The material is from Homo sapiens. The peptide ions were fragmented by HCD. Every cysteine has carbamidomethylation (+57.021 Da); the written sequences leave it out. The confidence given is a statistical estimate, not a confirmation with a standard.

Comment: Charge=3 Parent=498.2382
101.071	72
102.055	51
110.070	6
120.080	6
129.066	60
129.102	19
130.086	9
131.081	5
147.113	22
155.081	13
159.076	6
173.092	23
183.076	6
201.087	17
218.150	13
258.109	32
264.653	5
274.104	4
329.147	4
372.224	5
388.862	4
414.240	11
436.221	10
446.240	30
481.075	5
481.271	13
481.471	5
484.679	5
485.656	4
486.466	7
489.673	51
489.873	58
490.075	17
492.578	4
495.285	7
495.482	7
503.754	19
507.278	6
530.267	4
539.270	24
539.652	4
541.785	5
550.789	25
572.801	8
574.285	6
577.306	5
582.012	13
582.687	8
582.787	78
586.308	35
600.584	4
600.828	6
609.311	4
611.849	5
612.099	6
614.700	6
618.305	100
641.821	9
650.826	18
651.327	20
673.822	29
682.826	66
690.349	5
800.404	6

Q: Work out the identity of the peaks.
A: 147.11 y1, 218.15 y2, 436.22 y4, 446.24 y8^2, 503.75 y9^2, 539.27 y10^2, 582.79 y11^2, 618.31 y12^2, 682.83 y13^2, 129.07 b2, 258.11 b3, 329.15 b4, 129.10 y1-H2O, 130.09 y1-NH3, 372.22 y4-CH4SO, 414.24 y8-CH4SO^2, 530.27 y10-H2O^2, 550.79 y11-CH4SO^2, 586.31 y12-CH4SO^2, 650.83 y13-CH4SO^2, 673.82 y13-H2O^2, 101.07 a2, 131.08 int AS-CO, 159.08 int AS, 173.09 int AE-CO, 183.08 int AE-H2O, 201.09 int AE, 274.10 int SAD, 102.06 imm E, 651.33 y13-CH4SO^2 isotope

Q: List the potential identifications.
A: GAEASADLRADAM(ox)AK
Probability: 0.99
Not ruled out: none close

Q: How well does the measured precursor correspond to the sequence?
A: The deviation from the calculated m/z of 498.2402 is -4.0 ppm.

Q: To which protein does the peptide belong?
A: Moesin (MSN, P26038), residues 487 to 501.

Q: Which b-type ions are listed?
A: b2, b3 and b4.

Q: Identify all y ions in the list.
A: y1, y2, y4, y8, y9, y10, y11, y12 and y13.